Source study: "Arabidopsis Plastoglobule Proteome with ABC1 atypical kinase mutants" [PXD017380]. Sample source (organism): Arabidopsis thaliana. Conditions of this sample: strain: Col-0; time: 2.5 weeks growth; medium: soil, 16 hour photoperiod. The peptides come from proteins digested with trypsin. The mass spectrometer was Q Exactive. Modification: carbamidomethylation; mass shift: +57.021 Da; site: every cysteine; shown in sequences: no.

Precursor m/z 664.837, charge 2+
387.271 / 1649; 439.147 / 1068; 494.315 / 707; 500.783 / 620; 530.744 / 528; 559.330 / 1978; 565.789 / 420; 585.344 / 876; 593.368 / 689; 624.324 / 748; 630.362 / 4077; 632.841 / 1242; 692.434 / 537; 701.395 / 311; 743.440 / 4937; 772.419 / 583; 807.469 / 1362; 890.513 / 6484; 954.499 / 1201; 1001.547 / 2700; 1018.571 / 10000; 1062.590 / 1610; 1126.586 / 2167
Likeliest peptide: YM(ox)QFLAGDLVR (secure, 99%)
Calculated mass: 1327.6595 Da; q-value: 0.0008; Order taken from the database: Y1-M2, G7-D8, L9-R11
Fragment annotation:
| m/z | ion |
|---|---|
| 387.271 | y(3) |
| 500.783 | y(9)-H2O 2+ |
| 559.330 | y(5) |
| 630.362 | y(6) |
| 632.841 | parent-CH4SO 2+ |
| 743.440 | y(7) |
| 890.513 | y(8) |
| 1001.547 | y(9)-NH3 |
| 1018.571 | y(9) |